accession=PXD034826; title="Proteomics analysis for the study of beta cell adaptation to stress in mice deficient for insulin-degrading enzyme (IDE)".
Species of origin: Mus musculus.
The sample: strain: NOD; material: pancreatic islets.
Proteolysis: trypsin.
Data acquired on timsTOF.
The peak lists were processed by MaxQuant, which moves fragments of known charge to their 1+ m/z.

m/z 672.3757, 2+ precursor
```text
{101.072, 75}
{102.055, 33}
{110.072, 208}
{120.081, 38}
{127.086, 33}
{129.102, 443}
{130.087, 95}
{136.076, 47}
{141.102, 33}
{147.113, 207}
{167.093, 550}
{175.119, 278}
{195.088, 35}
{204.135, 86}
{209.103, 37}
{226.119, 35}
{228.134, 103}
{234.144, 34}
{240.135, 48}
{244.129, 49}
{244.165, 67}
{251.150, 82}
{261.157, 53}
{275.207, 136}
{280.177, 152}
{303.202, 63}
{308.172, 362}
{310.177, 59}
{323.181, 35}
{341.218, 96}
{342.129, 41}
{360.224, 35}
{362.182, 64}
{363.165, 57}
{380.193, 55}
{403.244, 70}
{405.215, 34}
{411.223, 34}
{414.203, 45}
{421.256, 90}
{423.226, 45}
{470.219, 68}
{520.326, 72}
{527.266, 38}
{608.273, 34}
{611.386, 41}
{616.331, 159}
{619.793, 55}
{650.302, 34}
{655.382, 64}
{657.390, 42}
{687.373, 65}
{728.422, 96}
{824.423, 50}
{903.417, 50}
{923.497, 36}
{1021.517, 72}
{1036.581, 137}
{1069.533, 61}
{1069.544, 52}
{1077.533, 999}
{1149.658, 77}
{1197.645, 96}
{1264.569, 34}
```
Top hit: H[Carbamidomethyl]LLVHAPEDKK
Conf.: 70%
Other contenders: [Carbamidomethyl]-HLLVHAPEDKK - 20%
Peak annotations, taking the likeliest candidate: 147.11 (y1), 275.21 (y2), 616.33 (y5), 687.37 (y6), 824.42 (y7), 923.50 (y8), 1036.58 (y9), 1149.66 (y10), 308.17 (b2), 421.26 (b3), 520.33 (b4), 657.39 (b5), 728.42 (b6), 1069.54 (b9), 1197.65 (b10), 129.10 (y1-H2O), 130.09 (y1-NH3), 403.24 (b3-H2O), 167.09 (a1), 280.18 (a2), 209.10 (internal-HA), 244.13 (internal-DK), 342.13 (internal-PED), 102.06 (E immonium), 110.07 (H immonium)